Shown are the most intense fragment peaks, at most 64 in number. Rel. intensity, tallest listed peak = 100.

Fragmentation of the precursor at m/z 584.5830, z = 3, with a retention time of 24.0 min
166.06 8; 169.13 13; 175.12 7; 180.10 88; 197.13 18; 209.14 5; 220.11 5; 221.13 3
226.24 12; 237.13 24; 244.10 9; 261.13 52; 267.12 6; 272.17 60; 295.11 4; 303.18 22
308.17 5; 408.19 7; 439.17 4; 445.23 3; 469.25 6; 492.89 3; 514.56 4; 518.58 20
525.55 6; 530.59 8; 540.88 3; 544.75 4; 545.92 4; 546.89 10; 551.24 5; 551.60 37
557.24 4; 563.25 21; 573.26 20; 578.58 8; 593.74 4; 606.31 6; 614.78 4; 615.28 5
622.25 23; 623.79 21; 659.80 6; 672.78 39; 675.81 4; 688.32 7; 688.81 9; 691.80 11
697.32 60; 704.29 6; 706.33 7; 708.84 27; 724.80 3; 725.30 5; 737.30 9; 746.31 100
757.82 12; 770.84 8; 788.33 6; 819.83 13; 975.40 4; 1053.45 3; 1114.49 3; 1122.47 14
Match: LM[Oxidation]FTGGNSSHHQS[Phospho]PR (0.99)
Mods: oxidation on M2 and phosphorylation on S13
Calculated monoisotopic mass: 1750.7247 Da
Precursor error: +1.4 ppm
Explained intensity: 56%
Neutral mass: 1750.727 Da
Peak assignments:
166.06 8 "?"; 169.13 13 "?"; 175.12 7 "y1"; 180.10 88 "?"; 197.13 18 "b2-CH4SO"; 209.14 5 "?"; 220.11 5 "?"; 221.13 3 "?"
226.24 12 "?"; 237.13 24 "?"; 244.10 9 "?"; 261.13 52 "b2"; 267.12 6 "int M[Oxidation]F-CO"; 272.17 60 "y2"; 295.11 4 "int M[Oxidation]F"; 303.18 22 "?"
308.17 5 "?"; 408.19 7 "b3"; 439.17 4 "y3"; 445.23 3 "?"; 469.25 6 "y4-H3PO4"; 492.89 3 "?"; 514.56 4 "?"; 518.58 20 "?"
525.55 6 "?"; 530.59 8 "?"; 540.88 3 "?"; 544.75 4 "y10-H3PO4^2"; 545.92 4 "?"; 546.89 10 "y14^3"; 551.24 5 "?"; 551.60 37 "?"
557.24 4 "?"; 563.25 21 "p-CH4SO^3"; 573.26 20 "y11-H3PO4^2"; 578.58 8 "p-H2O^3"; 593.74 4 "y10^2"; 606.31 6 "y5-H3PO4"; 614.78 4 "?"; 615.28 5 "?"
622.25 23 "y11^2"; 623.79 21 "y12-H3PO4^2"; 659.80 6 "?"; 672.78 39 "y12^2"; 675.81 4 "?"; 688.32 7 "?"; 688.81 9 "?"; 691.80 11 "b13-H3PO4^2"
697.32 60 "y13-H3PO4^2"; 704.29 6 "y5"; 706.33 7 "?"; 708.84 27 "?"; 724.80 3 "?"; 725.30 5 "?"; 737.30 9 "y13-H2O^2"; 746.31 100 "y13^2"
757.82 12 "?"; 770.84 8 "y14-H3PO4^2"; 788.33 6 "?"; 819.83 13 "y14^2"; 975.40 4 "?"; 1053.45 3 "?"; 1114.49 3 "?"; 1122.47 14 "?"

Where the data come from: Species of origin: Arabidopsis thaliana. Experimental condition: strain: Col-0; genotype: wild type; material: shoot; treatment: abscisic acid (ABA); dose: 50 µM; time: 90 min; extract: phosphopeptide enrichment (HAMMOC). Digested with trypsin. The peptide ions were fragmented by HCD; the mass spectrometer was Q Exactive.